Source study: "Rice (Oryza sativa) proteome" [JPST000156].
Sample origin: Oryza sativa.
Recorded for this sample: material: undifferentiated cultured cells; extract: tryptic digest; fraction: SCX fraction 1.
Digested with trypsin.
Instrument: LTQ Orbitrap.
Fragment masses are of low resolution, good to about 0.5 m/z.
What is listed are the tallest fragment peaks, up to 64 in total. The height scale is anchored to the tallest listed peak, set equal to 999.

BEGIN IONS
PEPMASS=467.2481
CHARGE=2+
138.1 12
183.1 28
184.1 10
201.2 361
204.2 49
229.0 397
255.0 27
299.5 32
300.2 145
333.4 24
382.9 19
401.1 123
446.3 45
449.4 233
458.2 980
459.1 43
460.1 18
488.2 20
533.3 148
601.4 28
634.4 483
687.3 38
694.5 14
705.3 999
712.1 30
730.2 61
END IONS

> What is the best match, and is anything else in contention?
1. DLATSIEGK: 99%

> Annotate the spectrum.
a2	201.2
y2	204.2
b2	229.0
b3	300.2
y3	333.4
b4	401.1
y4	446.3
precursor-H2O++	458.2
b5	488.2
y5	533.3
b6	601.4
y6	634.4
y7-H2O	687.3
y7	705.3
b7	730.2